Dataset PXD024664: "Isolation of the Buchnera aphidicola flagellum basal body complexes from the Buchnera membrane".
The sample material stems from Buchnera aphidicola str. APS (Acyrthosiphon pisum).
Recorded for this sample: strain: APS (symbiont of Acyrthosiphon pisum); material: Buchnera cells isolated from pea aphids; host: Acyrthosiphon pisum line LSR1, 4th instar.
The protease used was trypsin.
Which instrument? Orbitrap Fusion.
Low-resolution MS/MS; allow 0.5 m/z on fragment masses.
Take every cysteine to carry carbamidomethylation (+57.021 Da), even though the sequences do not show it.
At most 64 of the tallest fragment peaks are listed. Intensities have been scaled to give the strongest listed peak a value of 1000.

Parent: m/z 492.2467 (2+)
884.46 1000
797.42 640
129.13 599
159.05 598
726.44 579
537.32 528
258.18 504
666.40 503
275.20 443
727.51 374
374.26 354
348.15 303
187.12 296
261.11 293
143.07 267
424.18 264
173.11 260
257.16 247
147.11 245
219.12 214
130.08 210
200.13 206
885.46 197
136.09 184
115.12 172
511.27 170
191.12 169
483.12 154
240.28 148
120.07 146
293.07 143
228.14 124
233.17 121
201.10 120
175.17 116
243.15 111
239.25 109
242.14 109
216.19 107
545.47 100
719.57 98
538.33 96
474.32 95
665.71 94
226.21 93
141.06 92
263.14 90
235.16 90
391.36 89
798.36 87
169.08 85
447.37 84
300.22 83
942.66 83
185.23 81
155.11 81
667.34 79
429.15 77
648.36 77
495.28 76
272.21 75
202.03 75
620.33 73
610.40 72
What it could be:
* VSMEYVQK (confident, 99%)
Molecular formula: C43H70N10O14S; Matched intensity: 53%; Cleavages seen: 7 of 7; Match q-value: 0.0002; Source protein: ATP synthase subunit alpha (atpA, P57122); Location: 304-311; Measured neutral mass: 982.479 Da; Order taken from the database: none
Identified fragments: 147.11 (y(1) +K), 275.20 (y(2) +Q), 374.26 (y(3) +V), 537.32 (y(4) +Y), 666.40 (y(5) +E), 797.42 (y(6) +M), 884.46 (y(7) +S), 187.12 (b(2) +VS), 610.40 (b(5) +MEY), 129.13 (y(1)-H2O), 257.16 (y(2)-H2O), 258.18 (y(2)-NH3), 648.36 (y(5)-H2O), 169.08 (b(2)-H2O), 300.22 (b(3)-H2O), 429.15 (b(4)-H2O), 159.05 (a(2)), 483.12 (precursor-H2O 2+), 136.09 (immonium Y), 538.33 (y(4) isotope), 667.34 (y(5) isotope), 798.36 (y(6) isotope), 885.46 (y(7) isotope)